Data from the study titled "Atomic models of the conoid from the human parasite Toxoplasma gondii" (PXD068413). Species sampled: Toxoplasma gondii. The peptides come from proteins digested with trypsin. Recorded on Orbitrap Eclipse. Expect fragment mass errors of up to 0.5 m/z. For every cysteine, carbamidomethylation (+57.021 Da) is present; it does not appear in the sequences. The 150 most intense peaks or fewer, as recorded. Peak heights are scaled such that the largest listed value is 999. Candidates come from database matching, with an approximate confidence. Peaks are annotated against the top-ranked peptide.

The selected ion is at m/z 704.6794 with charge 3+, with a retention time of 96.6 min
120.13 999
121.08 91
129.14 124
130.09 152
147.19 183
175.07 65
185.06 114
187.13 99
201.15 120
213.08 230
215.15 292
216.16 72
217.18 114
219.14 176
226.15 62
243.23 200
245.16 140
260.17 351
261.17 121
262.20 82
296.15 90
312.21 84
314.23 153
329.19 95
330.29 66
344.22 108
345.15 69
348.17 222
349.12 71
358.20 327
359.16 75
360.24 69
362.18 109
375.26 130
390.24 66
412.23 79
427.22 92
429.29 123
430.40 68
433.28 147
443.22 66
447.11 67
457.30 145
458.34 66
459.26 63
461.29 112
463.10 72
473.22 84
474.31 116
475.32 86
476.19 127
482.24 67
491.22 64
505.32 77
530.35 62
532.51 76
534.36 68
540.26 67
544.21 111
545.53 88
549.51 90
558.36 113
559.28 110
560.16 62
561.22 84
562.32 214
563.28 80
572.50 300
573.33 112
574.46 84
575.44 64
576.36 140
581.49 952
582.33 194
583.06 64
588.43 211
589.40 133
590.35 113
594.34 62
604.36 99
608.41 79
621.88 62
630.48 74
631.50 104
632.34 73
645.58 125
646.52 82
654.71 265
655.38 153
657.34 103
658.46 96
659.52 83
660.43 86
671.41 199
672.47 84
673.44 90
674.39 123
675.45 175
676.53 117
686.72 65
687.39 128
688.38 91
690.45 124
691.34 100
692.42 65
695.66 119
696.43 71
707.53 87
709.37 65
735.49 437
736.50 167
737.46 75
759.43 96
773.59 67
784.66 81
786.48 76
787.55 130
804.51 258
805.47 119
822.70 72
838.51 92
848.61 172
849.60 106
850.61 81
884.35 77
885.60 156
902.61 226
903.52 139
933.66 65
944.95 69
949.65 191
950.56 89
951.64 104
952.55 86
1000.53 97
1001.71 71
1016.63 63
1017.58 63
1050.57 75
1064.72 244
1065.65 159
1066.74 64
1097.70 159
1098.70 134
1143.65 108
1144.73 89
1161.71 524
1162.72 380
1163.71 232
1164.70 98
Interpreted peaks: y1 at 147.19; y2 at 260.17; y3 at 375.26; y4 at 474.31; y5 at 588.43; y6 at 735.49; y7 at 848.61; y8 at 949.65; y9 at 1064.72; y10 at 1161.71; y10^2 at 581.49; b2 at 243.23; b3 at 358.20; b4 at 457.30; b5 at 604.36; b6 at 675.45; b7 at 804.51; b8 at 951.64; y10-H2O^2 at 572.50; b7-H2O at 786.48; F immonium at 120.13; b3+i at 359.16; y6+i at 736.50; b7+i at 805.47; y7+i at 849.60; y8+i at 950.56; y9+i at 1065.65; y10+i at 1162.72
Top hit: LEDVFAEFPDTIM[+15.9949]NVDIK (very strong)
Calculated mass: 2111.0133 Da; Mass error: +1.5 ppm; Explained intensity: 37%; Bond coverage: 16 of 17; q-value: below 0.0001; Measured neutral mass: 2111.016 Da; Order not shown by the fragments: L1-E2